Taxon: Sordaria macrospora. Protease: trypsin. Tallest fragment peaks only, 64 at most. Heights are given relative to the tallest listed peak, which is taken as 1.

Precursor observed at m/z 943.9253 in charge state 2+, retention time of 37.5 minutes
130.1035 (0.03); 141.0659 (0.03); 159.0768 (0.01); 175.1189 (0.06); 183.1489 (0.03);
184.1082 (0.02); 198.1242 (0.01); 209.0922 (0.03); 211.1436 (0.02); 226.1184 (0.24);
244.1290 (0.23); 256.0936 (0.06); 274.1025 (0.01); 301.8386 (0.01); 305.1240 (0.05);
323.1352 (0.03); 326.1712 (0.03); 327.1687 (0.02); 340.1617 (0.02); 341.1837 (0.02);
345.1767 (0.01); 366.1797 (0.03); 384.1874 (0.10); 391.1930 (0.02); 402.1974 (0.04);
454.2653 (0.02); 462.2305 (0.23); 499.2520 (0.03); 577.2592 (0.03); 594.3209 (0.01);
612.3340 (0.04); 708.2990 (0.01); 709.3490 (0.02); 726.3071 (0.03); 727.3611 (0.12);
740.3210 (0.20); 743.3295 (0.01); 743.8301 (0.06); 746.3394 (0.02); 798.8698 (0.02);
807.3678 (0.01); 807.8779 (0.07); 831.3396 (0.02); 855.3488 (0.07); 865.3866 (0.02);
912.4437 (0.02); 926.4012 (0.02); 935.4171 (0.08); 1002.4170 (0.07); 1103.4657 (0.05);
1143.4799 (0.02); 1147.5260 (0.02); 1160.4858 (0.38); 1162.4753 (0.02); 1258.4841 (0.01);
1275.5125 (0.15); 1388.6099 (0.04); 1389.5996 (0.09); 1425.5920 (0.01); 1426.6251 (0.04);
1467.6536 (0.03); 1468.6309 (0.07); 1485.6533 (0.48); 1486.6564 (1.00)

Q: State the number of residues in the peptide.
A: 17 residues.

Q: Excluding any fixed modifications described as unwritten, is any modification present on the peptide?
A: Negative.

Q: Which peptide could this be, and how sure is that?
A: GTDKPLDGTFDYDASER
Probability correct: 99%

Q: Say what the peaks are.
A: 141.0659 (b2-H2O) | 159.0768 (b2) | 175.1189 (y1) | 183.1489 (internal-PL-CO) | 211.1436 (internal-PL) | 244.1290 (internal-DK) | 256.0936 (b3-H2O) | 274.1025 (b3) | 326.1712 (internal-PLD) | 327.1687 (internal-TDK-H2O) | 341.1837 (internal-DKP) | 345.1767 (internal-TDK) | 384.1874 (b4-H2O) | 391.1930 (y3) | 402.1974 (b4) | 454.2653 (internal-DKPL) | 462.2305 (y4) | 499.2520 (b5) | 577.2592 (y5) | 594.3209 (b6-H2O) | 612.3340 (b6) | 709.3490 (b7-H2O) | 727.3611 (b7) | 740.3210 (y6) | 743.3295 (y13++) | 798.8698 (y14-NH3++) | 807.3678 (y14++) | 855.3488 (y7) | 935.4171 (precursor-NH3++) | 1002.4170 (y8) | 1103.4657 (y9) | 1147.5260 (b11) | 1160.4858 (y10) | 1258.4841 (y11-NH3) | 1275.5125 (y11) | 1388.6099 (y12) | 1467.6536 (y13-H2O) | 1468.6309 (y13-NH3) | 1485.6533 (y13)

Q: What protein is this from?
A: Ubiquitin carboxyl-terminal hydrolase (SMACR_02561, A0A8S8ZF61), residues 68 to 84.

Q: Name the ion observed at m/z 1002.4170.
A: The peak at m/z 1002.4170 is the ion y8, which here means the last 8 residues (FDYDASER), charge 1+.